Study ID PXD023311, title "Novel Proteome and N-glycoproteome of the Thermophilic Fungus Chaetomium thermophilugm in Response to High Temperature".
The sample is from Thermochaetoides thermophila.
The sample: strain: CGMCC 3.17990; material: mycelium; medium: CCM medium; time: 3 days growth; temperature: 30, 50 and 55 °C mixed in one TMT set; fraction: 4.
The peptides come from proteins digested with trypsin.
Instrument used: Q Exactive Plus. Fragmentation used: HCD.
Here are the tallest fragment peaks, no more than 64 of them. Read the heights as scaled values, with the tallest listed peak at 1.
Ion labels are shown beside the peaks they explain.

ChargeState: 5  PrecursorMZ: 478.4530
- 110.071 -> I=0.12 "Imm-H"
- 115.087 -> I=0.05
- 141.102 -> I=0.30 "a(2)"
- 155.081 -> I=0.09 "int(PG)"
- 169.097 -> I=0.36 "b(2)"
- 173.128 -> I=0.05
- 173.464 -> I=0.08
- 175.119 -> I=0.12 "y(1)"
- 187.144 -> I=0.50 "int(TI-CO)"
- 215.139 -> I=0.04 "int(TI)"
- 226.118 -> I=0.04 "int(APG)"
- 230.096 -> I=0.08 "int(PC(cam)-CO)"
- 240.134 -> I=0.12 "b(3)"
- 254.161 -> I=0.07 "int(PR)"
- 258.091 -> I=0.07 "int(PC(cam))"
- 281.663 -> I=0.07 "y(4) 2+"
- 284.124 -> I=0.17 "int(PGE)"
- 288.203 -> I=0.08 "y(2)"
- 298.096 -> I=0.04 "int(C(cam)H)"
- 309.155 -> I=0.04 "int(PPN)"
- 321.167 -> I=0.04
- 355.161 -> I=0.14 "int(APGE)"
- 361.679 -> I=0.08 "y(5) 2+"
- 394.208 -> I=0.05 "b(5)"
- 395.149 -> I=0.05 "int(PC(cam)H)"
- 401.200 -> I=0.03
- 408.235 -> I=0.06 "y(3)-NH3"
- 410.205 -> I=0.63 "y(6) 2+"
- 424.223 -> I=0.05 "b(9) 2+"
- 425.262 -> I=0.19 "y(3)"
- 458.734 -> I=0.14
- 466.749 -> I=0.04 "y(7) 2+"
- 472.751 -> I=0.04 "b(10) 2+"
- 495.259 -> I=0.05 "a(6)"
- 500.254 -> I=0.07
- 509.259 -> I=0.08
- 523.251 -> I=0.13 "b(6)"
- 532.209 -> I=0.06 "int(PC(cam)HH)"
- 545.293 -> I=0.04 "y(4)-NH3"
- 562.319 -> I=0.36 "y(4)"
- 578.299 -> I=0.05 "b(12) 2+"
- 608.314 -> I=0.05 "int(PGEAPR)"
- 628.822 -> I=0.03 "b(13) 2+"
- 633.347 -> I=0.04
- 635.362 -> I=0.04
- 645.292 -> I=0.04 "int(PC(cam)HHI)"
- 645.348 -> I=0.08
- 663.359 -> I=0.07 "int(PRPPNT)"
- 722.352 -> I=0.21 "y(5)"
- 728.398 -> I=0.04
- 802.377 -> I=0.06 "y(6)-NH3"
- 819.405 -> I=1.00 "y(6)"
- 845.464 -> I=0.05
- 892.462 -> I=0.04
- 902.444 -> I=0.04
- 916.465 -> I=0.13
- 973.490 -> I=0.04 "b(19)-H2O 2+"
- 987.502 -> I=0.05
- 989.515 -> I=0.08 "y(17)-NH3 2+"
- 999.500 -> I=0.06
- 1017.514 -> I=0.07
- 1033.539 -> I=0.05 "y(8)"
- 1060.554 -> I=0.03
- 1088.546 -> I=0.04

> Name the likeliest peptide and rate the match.
APAPGEAPRPPNTVTIPC(cam)HHIR
Probability correct: 99%

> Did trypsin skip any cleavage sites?
No missed cleavages.

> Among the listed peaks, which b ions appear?
b2, b3, b5, b6, b9, b10, b12 and b13.

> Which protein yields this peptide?
Putative woronin body protein (CTHT_0014000, G0S1L2, Chaetomium thermophilum), residues 370 to 391.

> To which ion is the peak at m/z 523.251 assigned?
m/z 523.251: b(6), the first 6 residues (APAPGE), charge 1+.